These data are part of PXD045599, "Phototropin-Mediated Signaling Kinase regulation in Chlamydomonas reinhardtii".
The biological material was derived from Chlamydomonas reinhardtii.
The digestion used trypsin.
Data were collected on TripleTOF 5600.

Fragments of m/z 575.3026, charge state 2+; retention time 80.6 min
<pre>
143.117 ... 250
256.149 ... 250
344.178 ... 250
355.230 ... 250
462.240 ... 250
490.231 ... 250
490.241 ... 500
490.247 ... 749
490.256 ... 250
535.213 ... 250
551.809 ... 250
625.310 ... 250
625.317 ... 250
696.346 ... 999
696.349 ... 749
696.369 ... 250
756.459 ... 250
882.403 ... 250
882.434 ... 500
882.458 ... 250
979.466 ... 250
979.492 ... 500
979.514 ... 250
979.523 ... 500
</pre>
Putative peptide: GIPWAYTWR 0.99
Theoretical neutral mass: 1148.5767 Da
Precursor mass error: +12.1 ppm
Backbone bonds with an ion: 5 of 8
Protein match: Gbp1p (GBP1, Q39568)
Peak identities:
<pre>
143.117 ... 250 a2
256.149 ... 250 n/a
344.178 ... 250 y2-NH3
355.230 ... 250 n/a
462.240 ... 250 y3
490.231 ... 250 n/a
490.241 ... 500 y7²⁺
490.247 ... 749 n/a
490.256 ... 250 n/a
535.213 ... 250 n/a
551.809 ... 250 n/a
625.310 ... 250 y4
625.317 ... 250 n/a
696.346 ... 999 y5
696.349 ... 749 n/a
696.369 ... 250 n/a
756.459 ... 250 n/a
882.403 ... 250 n/a
882.434 ... 500 y6
882.458 ... 250 n/a
979.466 ... 250 y7
979.492 ... 500 n/a
979.514 ... 250 n/a
979.523 ... 500 n/a
</pre>